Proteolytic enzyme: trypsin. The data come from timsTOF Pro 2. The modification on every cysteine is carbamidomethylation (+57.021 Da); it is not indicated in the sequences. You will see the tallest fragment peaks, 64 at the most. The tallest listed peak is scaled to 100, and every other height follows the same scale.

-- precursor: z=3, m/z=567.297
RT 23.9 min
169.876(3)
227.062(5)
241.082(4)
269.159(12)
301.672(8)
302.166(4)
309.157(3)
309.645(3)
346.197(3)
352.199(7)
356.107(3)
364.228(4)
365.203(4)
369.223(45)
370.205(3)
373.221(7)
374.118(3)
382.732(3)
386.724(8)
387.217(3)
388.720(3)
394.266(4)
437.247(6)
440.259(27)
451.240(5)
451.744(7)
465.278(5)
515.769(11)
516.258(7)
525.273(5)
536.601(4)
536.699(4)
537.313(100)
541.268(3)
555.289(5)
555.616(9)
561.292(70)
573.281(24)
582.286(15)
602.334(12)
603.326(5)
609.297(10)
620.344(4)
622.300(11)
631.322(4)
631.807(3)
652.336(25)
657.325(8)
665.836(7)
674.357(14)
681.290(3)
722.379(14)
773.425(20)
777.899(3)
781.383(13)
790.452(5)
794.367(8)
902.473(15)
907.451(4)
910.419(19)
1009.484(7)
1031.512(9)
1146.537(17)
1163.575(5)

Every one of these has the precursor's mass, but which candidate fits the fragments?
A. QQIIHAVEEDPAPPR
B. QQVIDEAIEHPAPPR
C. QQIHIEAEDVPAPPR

A
The b and y ions that match come to 17 for A, 7 for B and 10 for C.

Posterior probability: 0.99
Fragment assignments: y5^2 at 269.159, b5-H2O^2 at 301.672, b5-NH3^2 at 302.166, b6^2 at 346.197, b3-H2O at 352.199, internal EED-H2O at 356.107, y3 at 369.223, b3 at 370.205, internal EED at 374.118, b7-H2O^2 at 386.724, b7-NH3^2 at 387.217, y4 at 440.259, b8-H2O^2 at 451.240, b8-NH3^2 at 451.744, b4-H2O at 465.278, b9-H2O^2 at 515.769, b9-NH3^2 at 516.258, y5 at 537.313, precursor-H2O^3 at 561.292, b10-H2O^2 at 573.281, b10^2 at 582.286, b5-H2O at 602.334, b5-NH3 at 603.326, y11^2 at 609.297, b5 at 620.344, b11-NH3^2 at 622.300, y6 at 652.336, b12-H2O^2 at 657.325, y12^2 at 665.836, b6-NH3 at 674.357, y13^2 at 722.379, b7-NH3 at 773.425, y14-NH3^2 at 777.899, y7 at 781.383, b7 at 790.452, b8-NH3 at 902.473, y8 at 910.419, y9 at 1009.484, b9-NH3 at 1031.512, b10-NH3 at 1146.537, b10 at 1163.575